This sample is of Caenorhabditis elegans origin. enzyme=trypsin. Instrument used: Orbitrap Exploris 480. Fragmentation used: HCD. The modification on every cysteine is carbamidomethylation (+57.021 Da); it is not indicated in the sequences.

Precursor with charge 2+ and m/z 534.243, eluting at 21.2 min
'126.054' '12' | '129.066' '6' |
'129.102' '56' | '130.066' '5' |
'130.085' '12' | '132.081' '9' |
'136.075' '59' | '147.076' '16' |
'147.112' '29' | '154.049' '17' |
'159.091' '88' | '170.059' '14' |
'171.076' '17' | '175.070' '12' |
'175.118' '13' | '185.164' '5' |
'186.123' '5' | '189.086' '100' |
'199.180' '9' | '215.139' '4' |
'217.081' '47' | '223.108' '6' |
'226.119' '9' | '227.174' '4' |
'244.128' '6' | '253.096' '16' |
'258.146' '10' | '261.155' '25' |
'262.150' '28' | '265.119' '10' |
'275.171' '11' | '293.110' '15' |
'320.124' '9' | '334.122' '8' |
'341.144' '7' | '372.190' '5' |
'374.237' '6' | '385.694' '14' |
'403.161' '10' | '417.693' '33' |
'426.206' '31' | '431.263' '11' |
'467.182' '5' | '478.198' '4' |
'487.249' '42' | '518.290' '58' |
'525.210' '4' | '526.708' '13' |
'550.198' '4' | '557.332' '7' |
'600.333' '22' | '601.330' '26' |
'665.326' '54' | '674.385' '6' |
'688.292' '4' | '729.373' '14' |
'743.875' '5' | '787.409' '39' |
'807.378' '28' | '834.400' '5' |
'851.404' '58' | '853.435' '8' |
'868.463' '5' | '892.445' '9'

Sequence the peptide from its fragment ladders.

A precursor at m/z 534.243 with charge 2+ means a neutral mass of 1066.471 Da.

y series from the C-terminal end, starting value H2O + H+ (19.018):
y1 147.112: +128.094 = K
y2 261.155: +114.043 = N
y3 374.237: +113.082 = L/I
y4 431.263: +57.026 = G
y5 518.290: +87.027 = S
y6 665.326: +147.036 = M(+15.99)
y7 851.404: +186.078 = W
Delta (MH+ - last y): 216.07 = a gap that could be D + T, or E + S

Beginning at a proton (1.007), read the b ions from the N-terminus:
b2 217.081: +216.074 = a gap that could be D + T, or E + S
b3 403.161: +186.080 = W
b4 550.198: +147.037 = M(+15.99)

From these steps alone: <gap 216.074>WM(ox)SGLNK. Leu and Ile weigh the same, so both are written L.

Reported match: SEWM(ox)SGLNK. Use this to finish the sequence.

The gap of 216.074 is SE, calculated 216.075.
Peptide mass: 1066.475 Da (calculated).

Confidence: 99%
Labelled peaks: 189.09 a2 | 159.09 immonium W | 518.29 y5 | 851.40 y7 | 129.10 y1-H2O | 665.33 y6 | 217.08 b2 | 787.41 y7-CH4SO | 417.69 y7-NH3^2+ | 426.21 y7^2+ | 147.11 y1 | 601.33 y6-CH4SO | 261.16 y2 | 130.09 y1-NH3 | 431.26 y4 | 403.16 b3 | 258.15 int(SGL) | 334.12 int(WM(ox)) | 244.13 y2-NH3 | 374.24 y3 | 550.20 b4